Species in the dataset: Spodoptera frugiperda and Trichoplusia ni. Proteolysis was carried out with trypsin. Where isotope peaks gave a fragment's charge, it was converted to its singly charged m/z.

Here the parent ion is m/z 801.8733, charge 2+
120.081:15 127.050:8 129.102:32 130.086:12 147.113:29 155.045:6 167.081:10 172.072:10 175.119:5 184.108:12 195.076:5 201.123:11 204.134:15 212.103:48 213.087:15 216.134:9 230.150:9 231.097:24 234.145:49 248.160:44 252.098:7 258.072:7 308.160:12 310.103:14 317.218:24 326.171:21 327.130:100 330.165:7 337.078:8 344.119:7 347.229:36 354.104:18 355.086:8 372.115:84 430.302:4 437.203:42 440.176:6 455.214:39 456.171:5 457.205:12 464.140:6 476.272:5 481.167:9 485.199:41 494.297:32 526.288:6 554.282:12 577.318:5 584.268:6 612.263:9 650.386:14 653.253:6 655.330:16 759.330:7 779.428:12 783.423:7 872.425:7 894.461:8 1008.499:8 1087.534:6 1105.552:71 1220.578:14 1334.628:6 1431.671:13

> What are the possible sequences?
GNPNDPNDEGVFISK (99%)

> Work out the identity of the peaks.
120.08: immonium F
129.10: y(1)-H2O
130.09: y(1)-NH3
147.11: y(1)
155.05: b(2)-NH3
172.07: b(2)
216.13: y(2)-H2O
234.15: y(2)
252.10: b(3)-NH3
327.13: internal PND
347.23: y(3)
456.17: internal PNDE
481.17: b(5)-NH3
494.30: y(4)
612.26: internal PNDEGV
650.39: y(6)
653.25: internal PNDPND
779.43: y(7)
894.46: y(8)
1008.50: y(9)
1087.53: y(10)-H2O
1105.55: y(10)
1220.58: y(11)
1334.63: y(12)
1431.67: y(13)

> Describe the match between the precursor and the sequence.
The error is -0.1 ppm relative to the theoretical m/z of 801.8734.

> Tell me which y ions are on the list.
y1, y2, y3, y4, y6, y7, y8, y9, y10, y11, y12 and y13.

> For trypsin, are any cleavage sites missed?
Missed sites: 0.